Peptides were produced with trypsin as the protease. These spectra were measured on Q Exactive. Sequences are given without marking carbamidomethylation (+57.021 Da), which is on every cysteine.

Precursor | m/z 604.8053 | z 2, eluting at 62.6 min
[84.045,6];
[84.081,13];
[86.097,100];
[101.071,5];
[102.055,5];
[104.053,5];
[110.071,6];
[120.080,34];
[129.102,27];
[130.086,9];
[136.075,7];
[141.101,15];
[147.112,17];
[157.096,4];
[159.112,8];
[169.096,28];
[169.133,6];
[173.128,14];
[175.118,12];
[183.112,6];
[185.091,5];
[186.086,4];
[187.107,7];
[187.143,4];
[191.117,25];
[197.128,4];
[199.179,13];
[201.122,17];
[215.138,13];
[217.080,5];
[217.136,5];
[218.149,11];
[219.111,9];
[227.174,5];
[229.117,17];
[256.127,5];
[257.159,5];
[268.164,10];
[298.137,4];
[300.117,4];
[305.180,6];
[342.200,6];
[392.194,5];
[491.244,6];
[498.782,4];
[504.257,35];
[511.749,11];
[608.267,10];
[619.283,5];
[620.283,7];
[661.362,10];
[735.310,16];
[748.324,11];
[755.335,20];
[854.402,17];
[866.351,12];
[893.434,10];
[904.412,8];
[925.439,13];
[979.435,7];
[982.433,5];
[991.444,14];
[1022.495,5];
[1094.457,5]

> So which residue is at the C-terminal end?
Lysine, K.

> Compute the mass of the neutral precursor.
1207.596 Da, obtained as 2 × (m/z − 1.00728).

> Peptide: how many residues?
11 residues in total.

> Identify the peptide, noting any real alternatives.
* VSPAVFSENMK, 99%

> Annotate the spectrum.
84.045: immonium E-H2O, 84.081: immonium K-NH3, 102.055: immonium E, 104.053: immonium M, 120.080: immonium F, 129.102: y1-H2O, 130.086: y1-NH3, 147.112: y1, 159.112: a2, 169.096: b2-H2O, 187.107: b2, 256.127: int(SPA), 268.164: int(PAV), 392.194: y3, 511.749: y9^2, 608.267: y5, 755.335: y6, 854.402: y7, 925.439: y8, 1022.495: y9
Apparently also in the isolation window: LDLMDEGTDAK [z=2] - 218.149: y2, 229.117: b2, 342.200: b3, 491.244: y5, 620.283: y6, 735.310: y7, 866.351: y8, 979.435: y9, 1094.457: y10